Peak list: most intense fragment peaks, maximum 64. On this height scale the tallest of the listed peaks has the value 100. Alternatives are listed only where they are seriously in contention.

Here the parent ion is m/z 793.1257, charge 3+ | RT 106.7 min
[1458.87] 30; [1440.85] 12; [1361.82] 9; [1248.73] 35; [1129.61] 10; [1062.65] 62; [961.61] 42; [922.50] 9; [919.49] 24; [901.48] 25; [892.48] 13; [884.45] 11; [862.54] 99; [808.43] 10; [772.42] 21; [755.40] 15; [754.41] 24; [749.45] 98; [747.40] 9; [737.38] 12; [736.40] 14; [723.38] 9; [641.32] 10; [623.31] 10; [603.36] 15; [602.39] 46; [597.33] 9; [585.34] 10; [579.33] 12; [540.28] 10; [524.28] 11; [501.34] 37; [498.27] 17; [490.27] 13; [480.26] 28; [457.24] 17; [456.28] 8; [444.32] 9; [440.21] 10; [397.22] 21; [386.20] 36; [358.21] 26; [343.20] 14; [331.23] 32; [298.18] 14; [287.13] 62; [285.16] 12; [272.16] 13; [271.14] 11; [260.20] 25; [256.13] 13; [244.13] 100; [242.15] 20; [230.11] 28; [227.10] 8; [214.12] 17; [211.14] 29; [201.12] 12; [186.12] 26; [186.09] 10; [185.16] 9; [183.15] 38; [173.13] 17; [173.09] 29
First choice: TANVATTLFPLWTVLFTGLALK [99%]
Mods: none
Molecular formula: C115H181N25O29
Precursor mass error: +4.0 ppm
Explained intensity: 74%
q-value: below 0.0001
Protein's organism: Phaeodactylum tricornutum
Measured neutral mass: 2376.355 Da
Residues the ladder does not order: T1-A2, T6-L8, L21-K22
Annotated peaks: 862.54 y8 | 749.45 y7 | 287.13 b3 | 1062.65 y10 | 602.39 y6 | 961.61 y9 | 183.15 internal PL-CO | 501.34 y5 | 386.20 b4 | 1248.73 y11 | 331.23 y3 | 1458.87 y13 | 173.09 b2 | 211.14 internal PL | 186.12 internal NV-CO | 358.21 a4 | 901.48 b9-H2O | 260.20 y2 | 919.49 b9 | 754.41 b8-H2O | 772.42 b8 | 397.22 internal PLW | 242.15 internal GLA | 173.13 internal TV-CO | 498.27 internal PLWT | 214.12 internal NV | 457.24 b5 | 755.40 b8-NH3 | 343.20 internal TGLA | 272.16 internal VAT | 201.12 internal TV | 1440.85 y13-H2O | 285.16 internal ANV | 1129.61 b11 | 641.32 b7-H2O | 440.21 b5-NH3 | 186.09 internal AN | 540.28 b6-H2O | 444.32 y4 | 1361.82 y12

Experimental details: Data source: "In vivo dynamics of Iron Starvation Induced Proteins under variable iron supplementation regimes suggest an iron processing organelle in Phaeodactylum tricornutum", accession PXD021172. The sample derives from Phaeodactylum tricornutum. Recorded for this sample: material: cells. Proteolysis: trypsin. Recorded on Q Exactive Plus.